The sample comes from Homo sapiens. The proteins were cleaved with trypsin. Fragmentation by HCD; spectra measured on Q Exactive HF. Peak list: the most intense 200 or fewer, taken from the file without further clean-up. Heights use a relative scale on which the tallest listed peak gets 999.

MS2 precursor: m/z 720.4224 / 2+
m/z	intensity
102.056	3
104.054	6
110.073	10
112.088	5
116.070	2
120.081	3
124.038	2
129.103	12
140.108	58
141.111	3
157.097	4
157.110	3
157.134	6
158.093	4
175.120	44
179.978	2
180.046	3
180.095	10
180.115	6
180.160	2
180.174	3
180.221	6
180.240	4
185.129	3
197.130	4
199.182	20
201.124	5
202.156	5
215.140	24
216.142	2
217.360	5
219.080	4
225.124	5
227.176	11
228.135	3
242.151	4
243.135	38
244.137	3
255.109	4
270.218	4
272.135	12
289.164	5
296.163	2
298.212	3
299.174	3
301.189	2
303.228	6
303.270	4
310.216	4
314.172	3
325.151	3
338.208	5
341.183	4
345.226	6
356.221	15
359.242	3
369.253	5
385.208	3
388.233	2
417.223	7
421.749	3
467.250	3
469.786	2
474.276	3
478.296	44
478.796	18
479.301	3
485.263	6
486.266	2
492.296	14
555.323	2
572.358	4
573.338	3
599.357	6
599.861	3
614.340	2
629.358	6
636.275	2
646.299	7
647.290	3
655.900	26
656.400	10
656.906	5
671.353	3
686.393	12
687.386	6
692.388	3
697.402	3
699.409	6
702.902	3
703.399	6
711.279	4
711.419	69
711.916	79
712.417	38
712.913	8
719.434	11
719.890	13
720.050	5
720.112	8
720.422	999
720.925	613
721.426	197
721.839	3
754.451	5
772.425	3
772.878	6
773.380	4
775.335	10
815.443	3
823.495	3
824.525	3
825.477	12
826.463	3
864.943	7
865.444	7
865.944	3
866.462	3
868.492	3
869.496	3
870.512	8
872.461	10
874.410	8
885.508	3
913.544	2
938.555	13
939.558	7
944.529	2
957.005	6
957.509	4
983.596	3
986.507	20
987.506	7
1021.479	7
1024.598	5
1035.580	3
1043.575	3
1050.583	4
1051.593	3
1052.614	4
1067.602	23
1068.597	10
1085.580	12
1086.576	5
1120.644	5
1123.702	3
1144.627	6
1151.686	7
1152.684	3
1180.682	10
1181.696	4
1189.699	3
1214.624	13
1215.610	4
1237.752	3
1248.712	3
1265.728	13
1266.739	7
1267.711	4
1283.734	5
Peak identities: 102.06: a1; 112.09: Imm-R-NH3; 157.11: y1-H2O; 158.09: y1-NH3; 175.12: y1; 199.18: internal-LI-CO; 215.14: a2; 216.14: a2 M+1; 225.12: b2-H2O; 227.18: internal-LI; 243.14: b2; 244.14: b2 M+1; 272.14: y2-NH3; 289.16: y2; 299.17: internal-NK[Propionyl]; 338.21: b3-H2O; 356.22: b3; 388.23: y3; 421.75: y6 2+; 467.25: b4-H2O; 469.79: y7-NH3 2+; 478.30: y7 2+; 478.80: y7 2+ M+1; 479.30: y7 2+ M+2; 485.26: b4; 486.27: b4 M+1; 555.32: y4-NH3; 572.36: y4; 599.36: y9 2+; 599.86: y9 2+ M+1; 655.90: y10 2+; 656.40: y10 2+ M+1; 656.91: y10 2+ M+2; 686.39: y5; 711.42: prec-H2O 2+; 711.92: prec-NH3 2+; 712.42: prec-NH3 2+ M+1; 712.91: prec-NH3 2+ M+2; 720.42: prec 2+; 720.93: prec 2+ M+1; 721.43: prec 2+ M+2; 754.45: b6; 825.48: y6-NH3; 868.49: b7; 869.50: b7 M+1; 938.56: y7-NH3; 939.56: y7-NH3 M+1; 1035.58: b8-NH3; 1052.61: b8; 1067.60: y8-NH3; 1068.60: y8-NH3 M+1; 1151.69: b9; 1152.68: b9 M+1; 1180.68: y9-NH3; 1181.70: y9-NH3 M+1; 1248.71: b10-NH3; 1265.73: b10; 1266.74: b10 M+1
Matches:
1. ELIELRNK[Propionyl]VNR	90%
Elemental formula: C62H110N20O19 | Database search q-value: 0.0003 | Source protein: Protein TFG (TFG, Q92734) | Organism: Homo sapiens | Residues the ladder does not order: none